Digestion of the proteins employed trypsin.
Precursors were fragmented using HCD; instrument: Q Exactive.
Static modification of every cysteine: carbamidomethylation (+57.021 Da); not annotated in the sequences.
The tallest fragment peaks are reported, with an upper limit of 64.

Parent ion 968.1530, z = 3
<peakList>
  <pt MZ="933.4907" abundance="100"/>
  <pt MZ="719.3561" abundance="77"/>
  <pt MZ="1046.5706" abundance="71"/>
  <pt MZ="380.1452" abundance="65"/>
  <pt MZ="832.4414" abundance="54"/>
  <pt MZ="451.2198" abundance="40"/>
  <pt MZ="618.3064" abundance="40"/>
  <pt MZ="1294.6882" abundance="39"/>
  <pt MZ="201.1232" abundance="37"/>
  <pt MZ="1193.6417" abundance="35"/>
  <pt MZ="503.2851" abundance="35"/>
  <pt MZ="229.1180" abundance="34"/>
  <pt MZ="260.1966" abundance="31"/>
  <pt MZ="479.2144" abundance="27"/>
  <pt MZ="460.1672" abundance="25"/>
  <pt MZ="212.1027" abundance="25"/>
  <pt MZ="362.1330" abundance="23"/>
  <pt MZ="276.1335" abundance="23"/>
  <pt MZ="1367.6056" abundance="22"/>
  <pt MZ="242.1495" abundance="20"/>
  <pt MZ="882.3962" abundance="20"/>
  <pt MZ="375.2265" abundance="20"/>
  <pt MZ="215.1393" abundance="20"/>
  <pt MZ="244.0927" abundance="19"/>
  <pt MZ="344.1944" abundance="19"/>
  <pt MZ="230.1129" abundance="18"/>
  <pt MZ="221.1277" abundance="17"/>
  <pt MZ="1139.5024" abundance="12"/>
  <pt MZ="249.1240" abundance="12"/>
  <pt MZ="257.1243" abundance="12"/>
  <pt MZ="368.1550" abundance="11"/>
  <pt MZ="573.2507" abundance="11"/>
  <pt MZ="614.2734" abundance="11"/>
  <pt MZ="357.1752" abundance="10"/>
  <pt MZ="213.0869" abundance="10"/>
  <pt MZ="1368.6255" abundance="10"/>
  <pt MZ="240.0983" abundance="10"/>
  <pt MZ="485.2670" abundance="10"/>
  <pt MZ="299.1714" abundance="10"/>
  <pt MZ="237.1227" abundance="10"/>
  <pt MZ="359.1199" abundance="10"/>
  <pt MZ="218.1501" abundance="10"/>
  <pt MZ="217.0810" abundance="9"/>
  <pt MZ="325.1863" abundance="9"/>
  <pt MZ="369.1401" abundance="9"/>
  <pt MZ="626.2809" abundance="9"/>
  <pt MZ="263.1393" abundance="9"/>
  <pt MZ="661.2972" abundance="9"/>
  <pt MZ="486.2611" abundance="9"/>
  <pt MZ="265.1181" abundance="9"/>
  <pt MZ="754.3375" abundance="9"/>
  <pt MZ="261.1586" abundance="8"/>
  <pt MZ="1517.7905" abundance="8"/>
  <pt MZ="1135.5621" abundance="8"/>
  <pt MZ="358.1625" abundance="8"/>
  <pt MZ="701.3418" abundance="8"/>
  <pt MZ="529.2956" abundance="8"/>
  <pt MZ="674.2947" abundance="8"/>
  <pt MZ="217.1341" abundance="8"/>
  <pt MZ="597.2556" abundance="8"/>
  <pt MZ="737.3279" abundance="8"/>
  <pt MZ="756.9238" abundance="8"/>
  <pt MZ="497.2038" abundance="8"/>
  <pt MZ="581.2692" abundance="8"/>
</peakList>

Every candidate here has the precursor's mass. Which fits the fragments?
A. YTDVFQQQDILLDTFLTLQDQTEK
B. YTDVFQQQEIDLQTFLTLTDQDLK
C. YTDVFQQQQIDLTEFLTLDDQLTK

Answer: B, YTDVFQQQEIDLQTFLTLTDQDLK. In terms of matched b and y ions, the counts are 6 for A, 18 for B and 11 for C.

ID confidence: very high, 99%
Fragment ions: y2 = 260.1966, y3 = 375.2265, y4 = 503.2851, y5 = 618.3064, y6 = 719.3561, y7 = 832.4414, y8 = 933.4907, y9 = 1046.5706, y10 = 1193.6417, y11 = 1294.6882, b2 = 265.1181, b3 = 380.1452, b4 = 479.2144, b5 = 626.2809, b6 = 754.3375, b7 = 882.3962, b9 = 1139.5024, b11 = 1367.6056, y4-H2O = 485.2670, y4-NH3 = 486.2611, y6-H2O = 701.3418, b3-H2O = 362.1330, a2 = 237.1227, a4 = 451.2198, int ID-CO = 201.1232, int QT-H2O = 212.1027, int LT = 215.1393, int TD = 217.0810, int TF-CO = 221.1277, int ID = 229.1180, int QT = 230.1129, int LQ = 242.1495, int DQ = 244.0927, int TF = 249.1240, int QQ = 257.1243, int FL = 261.1586, int FQ = 276.1335, int DLQ = 357.1752, int EID = 358.1625, int DQD = 359.1199, int TDQD = 460.1672